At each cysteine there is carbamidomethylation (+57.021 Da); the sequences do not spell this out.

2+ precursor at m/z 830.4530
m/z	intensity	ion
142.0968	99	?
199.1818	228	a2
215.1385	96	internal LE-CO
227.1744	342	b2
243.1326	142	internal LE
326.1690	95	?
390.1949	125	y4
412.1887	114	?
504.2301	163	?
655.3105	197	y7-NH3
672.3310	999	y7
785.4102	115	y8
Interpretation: LILETFSAIPANEGGK
Confidence in the match: strong
Molecular formula: C75H122N18O24 | Calculated mass: 1658.8879 Da | Explained intensity: 83% | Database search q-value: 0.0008 | From protein: UDP-N-acetylmuramoyl-tripeptide--D-alanyl-D-alanine ligase (murF, A0A0H2ZN51) | Position in protein: 334-349 | Precursor neutral mass: 1658.891 Da | Order not fixed by the main ion series: L3-A8, P10-N12, E13-K16

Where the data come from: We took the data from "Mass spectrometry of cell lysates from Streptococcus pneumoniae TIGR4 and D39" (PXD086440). Organisms in this study: Streptococcus pneumoniae TIGR4 and Streptococcus pneumoniae D39. Experimental condition: strain: D39; genotype: wild type; material: cell lysate; extract: size-exclusion fractions 4-5, >10 kDa, SDS-PAGE band. Protease: trypsin. Instrument used: Q Exactive HF.